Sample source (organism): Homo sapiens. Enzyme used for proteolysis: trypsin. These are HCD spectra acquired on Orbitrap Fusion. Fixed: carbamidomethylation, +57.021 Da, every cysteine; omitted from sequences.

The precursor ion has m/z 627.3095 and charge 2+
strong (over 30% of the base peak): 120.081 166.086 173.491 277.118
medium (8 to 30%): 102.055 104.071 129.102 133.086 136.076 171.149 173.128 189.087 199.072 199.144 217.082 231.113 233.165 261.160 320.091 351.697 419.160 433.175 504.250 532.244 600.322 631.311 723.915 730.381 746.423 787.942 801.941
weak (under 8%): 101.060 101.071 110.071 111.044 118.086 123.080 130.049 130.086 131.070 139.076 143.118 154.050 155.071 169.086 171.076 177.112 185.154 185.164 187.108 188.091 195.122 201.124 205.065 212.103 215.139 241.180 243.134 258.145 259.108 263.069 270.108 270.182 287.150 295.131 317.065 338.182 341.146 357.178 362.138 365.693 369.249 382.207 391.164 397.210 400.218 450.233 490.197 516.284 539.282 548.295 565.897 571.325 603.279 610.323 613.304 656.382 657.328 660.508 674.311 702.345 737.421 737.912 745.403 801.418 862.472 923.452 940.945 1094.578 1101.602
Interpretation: VVIGM[Oxidation]DVAASEF
Reliability: 99%
Modifications: oxidation on M5 | Calculated monoisotopic mass: 1252.6009 Da | Error: +2.8 ppm | Bonds covered: 8 of 11 | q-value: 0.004 | Residues whose order the peaks leave open: I3-G4, A9-S10
Annotated peaks:
120.081 Imm-F
166.086 y1
277.118 y2-H2O
171.149 a2
199.144 b2
433.175 IGM[Oxidation]D internal
102.055 Imm-E
730.381 b7
631.311 b6
419.160 GM[Oxidation]DV internal
320.091 GM[Oxidation]D internal
801.418 b8
270.182 VIG internal
613.304 b6-H2O
516.284 b5
295.131 y2
357.178 DVAA internal
737.421 b8-CH4SO
369.249 b4
362.138 M[Oxidation]DV internal